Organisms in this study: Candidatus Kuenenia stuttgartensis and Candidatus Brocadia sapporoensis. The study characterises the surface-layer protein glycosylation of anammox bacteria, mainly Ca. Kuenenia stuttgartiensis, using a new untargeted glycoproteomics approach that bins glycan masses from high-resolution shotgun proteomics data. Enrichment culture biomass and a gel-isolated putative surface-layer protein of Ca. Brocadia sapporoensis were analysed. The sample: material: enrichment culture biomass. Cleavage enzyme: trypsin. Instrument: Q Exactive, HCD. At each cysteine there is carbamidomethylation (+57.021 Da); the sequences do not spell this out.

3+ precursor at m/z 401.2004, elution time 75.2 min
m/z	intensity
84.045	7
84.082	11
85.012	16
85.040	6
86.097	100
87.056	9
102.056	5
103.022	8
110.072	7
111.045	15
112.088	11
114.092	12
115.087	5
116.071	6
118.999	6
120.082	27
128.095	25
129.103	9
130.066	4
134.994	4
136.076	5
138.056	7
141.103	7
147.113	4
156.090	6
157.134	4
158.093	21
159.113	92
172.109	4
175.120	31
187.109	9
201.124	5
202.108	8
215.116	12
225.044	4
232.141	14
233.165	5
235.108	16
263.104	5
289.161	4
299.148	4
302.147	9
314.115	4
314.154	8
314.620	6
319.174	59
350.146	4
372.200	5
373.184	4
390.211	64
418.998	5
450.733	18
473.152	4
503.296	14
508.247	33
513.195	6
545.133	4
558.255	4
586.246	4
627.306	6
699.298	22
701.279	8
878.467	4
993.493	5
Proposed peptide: SVDFIDIASGR + a sodium ion in place of a proton (+21.982 Da) (site open)
Estimated probability: 90%
Peak identities:
mz,ion
86.097,imm. L/I
112.088,imm. R-NH3
120.082,imm. F
158.093,y1-NH3
159.113,a2
175.120,y1
187.109,b2
215.116,y2-NH3
232.141,y2
302.147,y3-NH3
319.174,y3
372.200,y4-H2O
373.184,y4-NH3
390.211,y4
503.296,y5
508.247,y9(2+)
513.195,internal-D[Cation:Na]FID
699.298,b6